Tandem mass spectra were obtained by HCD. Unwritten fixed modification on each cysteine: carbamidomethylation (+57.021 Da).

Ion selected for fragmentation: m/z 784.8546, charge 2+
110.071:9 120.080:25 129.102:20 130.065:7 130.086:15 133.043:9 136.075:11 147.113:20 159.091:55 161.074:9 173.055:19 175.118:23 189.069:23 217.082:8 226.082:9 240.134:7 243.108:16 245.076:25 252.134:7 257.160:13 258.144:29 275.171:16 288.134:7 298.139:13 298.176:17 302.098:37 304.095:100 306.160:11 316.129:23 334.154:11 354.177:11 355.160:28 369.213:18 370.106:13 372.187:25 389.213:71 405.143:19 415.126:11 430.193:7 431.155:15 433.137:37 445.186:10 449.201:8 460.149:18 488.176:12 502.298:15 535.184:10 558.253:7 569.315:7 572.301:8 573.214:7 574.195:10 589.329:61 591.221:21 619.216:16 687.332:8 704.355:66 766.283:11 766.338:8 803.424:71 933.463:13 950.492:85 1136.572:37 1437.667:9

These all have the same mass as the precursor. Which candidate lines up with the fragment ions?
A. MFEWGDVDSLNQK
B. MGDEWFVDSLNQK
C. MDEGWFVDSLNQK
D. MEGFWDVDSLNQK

Candidate B, MGDEWFVDSLNQK. Totals of matched b and y ions: 9 for A, 15 for B, 13 for C and 9 for D.

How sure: 99%
Labelled peaks: 304.10 -> b3 | 950.49 -> y8 | 803.42 -> y7 | 389.21 -> y3 | 704.36 -> y6 | 589.33 -> y5 | 159.09 -> immonium W | 302.10 -> GDE internal | 433.14 -> b4 | 1136.57 -> y9 | 258.14 -> y2-NH3 | 372.19 -> y3-NH3 | 120.08 -> immonium F | 245.08 -> DE internal | 316.13 -> EW internal | 189.07 -> b2 | 591.22 -> a5 | 147.11 -> y1 | 129.10 -> y1-H2O | 405.14 -> a4 | 173.06 -> GD internal | 619.22 -> b5 | 275.17 -> y2 | 243.11 -> NQ internal | 130.09 -> y1-NH3 | 431.16 -> DEW internal | 502.30 -> y4 | 933.46 -> y8-NH3 | 257.16 -> y2-H2O | 488.18 -> GDEW internal | 306.16 -> WF-CO internal | 334.15 -> WF internal | 415.13 -> b4-H2O | 766.28 -> b6 | 1437.67 -> y12 | 161.07 -> a2 | 687.33 -> y6-NH3 | 572.30 -> y5-NH3 | 217.08 -> DE-CO internal | 449.20 -> FVDS internal | 288.13 -> EW-CO internal | 430.19 -> DSLN internal